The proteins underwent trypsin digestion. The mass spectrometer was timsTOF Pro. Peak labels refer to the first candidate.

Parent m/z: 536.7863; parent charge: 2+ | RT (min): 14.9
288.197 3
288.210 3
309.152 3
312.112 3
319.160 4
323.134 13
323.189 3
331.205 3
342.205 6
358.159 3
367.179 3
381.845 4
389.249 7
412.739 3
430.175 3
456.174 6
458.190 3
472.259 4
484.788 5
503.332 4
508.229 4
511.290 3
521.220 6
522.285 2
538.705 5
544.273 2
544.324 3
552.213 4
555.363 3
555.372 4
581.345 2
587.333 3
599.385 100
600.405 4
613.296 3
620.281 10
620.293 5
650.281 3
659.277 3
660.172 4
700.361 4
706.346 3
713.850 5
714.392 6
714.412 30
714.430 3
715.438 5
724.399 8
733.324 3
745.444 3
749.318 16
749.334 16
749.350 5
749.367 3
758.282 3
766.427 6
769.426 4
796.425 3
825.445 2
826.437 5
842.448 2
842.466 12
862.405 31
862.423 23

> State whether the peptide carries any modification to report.
No modifications to list.

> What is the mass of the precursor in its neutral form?
1071.558 Da, calculated as (m/z − 1.00728) × 2.

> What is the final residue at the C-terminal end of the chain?
Arginine, symbol R.

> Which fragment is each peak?
288.197 y(2); 389.249 y(3); 599.385 y(5); 714.412 y(6); 842.466 y(7); 472.259 y(8)^2; 825.445 y(7)-NH3; 456.174 b(4)-H2O

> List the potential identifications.
ETQDPLTIR [almost certain]

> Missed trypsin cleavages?
Zero.